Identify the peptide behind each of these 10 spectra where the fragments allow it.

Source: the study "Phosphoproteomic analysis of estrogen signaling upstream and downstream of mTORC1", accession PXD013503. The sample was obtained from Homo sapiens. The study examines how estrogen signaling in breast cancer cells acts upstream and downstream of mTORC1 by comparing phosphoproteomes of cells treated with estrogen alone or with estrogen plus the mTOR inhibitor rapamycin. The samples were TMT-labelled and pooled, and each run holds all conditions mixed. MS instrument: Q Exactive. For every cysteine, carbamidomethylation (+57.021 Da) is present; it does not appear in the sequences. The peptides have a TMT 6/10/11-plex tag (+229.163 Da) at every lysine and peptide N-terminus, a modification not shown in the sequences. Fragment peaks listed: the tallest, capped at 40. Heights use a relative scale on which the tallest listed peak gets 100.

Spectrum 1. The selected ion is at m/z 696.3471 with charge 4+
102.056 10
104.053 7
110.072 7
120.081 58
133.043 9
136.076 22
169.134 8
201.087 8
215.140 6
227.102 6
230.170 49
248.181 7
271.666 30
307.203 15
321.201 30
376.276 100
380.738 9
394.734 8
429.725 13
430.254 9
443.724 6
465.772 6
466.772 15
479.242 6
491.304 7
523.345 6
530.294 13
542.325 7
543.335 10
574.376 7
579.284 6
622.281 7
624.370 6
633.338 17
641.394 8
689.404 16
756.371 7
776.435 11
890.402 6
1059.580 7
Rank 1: unidentified

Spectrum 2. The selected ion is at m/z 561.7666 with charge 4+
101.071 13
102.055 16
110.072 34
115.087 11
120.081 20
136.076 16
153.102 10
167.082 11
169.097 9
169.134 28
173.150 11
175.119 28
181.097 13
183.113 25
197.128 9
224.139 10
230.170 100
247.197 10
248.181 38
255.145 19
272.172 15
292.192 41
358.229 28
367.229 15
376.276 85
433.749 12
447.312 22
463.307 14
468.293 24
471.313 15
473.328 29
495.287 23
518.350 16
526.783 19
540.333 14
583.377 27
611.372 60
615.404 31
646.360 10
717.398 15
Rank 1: unknown

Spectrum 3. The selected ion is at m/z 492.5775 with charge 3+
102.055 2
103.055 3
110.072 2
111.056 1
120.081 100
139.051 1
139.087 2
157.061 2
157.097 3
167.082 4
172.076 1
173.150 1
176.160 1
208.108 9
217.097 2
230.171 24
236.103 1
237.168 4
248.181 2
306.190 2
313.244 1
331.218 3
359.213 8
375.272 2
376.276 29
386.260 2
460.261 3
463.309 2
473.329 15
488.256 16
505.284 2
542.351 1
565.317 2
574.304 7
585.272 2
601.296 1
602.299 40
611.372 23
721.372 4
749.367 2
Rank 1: EENFSS(ph)PK (80%); alternatively EENFS(ph)SPK (20%)
The doubt is over which residue is modified.
Marked peaks, taking the likeliest candidate: y1 at 376.276; y2 at 473.329; y2^2 at 237.168; b1 at 359.213; b2 at 488.256; b3 at 602.299; b4 at 749.367; y3-98 at 542.351; b3-17 at 585.272; a1 at 331.218; a2 at 460.261; a3 at 574.304; a4 at 721.372; imm(E) at 102.055; imm(F) at 120.081; intact tag at 230.171

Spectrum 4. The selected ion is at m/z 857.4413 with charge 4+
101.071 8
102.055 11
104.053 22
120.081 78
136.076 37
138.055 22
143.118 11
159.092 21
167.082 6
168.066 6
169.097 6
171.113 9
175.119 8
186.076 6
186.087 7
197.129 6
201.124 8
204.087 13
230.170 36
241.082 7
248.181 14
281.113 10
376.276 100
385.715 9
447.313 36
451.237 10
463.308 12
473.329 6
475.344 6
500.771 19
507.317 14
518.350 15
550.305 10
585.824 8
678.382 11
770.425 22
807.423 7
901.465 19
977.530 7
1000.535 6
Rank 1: no reliable match

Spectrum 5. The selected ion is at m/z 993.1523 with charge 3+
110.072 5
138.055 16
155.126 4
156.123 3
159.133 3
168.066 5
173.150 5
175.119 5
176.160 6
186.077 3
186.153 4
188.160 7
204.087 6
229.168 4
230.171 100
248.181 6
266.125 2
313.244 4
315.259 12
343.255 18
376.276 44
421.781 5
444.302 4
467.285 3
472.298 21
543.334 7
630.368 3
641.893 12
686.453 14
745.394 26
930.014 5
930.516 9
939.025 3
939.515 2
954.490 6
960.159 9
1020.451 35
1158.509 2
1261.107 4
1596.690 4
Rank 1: not identified

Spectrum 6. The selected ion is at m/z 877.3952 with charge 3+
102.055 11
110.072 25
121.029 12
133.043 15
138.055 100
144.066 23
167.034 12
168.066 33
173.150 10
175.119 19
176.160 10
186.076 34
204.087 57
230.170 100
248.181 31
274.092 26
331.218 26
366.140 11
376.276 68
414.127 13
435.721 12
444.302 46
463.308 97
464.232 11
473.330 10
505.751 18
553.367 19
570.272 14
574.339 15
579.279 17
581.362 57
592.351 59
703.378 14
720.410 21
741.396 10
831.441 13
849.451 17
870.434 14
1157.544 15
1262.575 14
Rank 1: TLHCEGTEINS(ph)DDEQESK (90%); alternatively TLHCEGT(ph)EINSDDEQESK (5%)
The doubt is over which residue is modified.
Theoretical neutral mass: 2629.1621 Da; Mass error: +0.7 ppm; Intensity explained: 64%
Marked peaks, taking the likeliest candidate: y1 at 376.276; y2 at 463.308; y3 at 592.351; y4 at 720.410; y5 at 849.451; b1 at 331.218; b2 at 444.302; b3 at 581.362; b4 at 741.396; b5 at 870.434; b5^2 at 435.721; b6^2 at 464.232; b8 at 1157.544; b8^2 at 579.279; y3-18 at 574.339; y4-17 at 703.378; y5-18 at 831.441; y9-98 at 1262.575; b7-18^2 at 505.751; b8-18^2 at 570.272; a3 at 553.367; imm(E) at 102.055; imm(H) at 110.072; imm(C(cam)) at 133.043; intact tag at 230.170

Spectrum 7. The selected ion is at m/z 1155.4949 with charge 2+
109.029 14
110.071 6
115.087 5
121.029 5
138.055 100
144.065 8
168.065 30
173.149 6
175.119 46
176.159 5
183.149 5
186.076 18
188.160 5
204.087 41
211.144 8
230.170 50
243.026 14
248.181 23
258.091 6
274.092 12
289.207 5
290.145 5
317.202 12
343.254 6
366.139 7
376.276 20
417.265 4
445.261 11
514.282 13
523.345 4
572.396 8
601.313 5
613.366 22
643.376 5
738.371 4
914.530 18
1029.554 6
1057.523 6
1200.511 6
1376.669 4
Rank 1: SQS(ph)SHS(ph)YDDSTLPLIDR (80%); alternatively SQSS(ph)HS(ph)YDDSTLPLIDR (15%)
The doubt is over which residue is modified.
Marked peaks, taking the likeliest candidate: y1 at 175.119; y2 at 290.145; y5 at 613.366; y8 at 914.530; y9 at 1029.554; b1 at 317.202; b2 at 445.261; y12-98 at 1376.669; b3-98 at 514.282; b4-98 at 601.313; b5-98 at 738.371; a1 at 289.207; a2 at 417.265; imm(H) at 110.071; intact tag at 230.170

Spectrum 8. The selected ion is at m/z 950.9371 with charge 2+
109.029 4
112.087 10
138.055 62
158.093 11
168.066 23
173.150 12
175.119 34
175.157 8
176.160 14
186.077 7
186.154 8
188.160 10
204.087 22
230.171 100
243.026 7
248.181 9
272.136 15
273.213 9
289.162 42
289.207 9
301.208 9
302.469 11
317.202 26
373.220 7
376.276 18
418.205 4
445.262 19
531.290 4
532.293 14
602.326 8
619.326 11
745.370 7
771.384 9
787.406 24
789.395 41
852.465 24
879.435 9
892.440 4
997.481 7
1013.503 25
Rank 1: no peptide assigned

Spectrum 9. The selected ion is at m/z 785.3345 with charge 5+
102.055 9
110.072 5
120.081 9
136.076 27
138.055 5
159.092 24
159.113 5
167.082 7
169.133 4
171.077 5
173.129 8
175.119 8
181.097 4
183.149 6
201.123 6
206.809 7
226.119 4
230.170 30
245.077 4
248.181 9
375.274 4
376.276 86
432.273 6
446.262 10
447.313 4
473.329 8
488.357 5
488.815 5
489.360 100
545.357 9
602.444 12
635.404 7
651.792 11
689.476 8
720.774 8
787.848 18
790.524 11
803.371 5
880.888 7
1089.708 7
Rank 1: unassigned

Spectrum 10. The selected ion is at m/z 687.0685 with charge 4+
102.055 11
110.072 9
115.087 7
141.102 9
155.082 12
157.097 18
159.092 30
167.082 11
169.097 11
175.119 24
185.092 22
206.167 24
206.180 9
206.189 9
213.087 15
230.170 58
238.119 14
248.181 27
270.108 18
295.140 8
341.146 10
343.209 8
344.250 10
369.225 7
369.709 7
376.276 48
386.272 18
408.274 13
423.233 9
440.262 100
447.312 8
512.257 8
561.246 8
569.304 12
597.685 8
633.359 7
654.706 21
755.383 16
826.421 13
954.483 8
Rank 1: no reliable match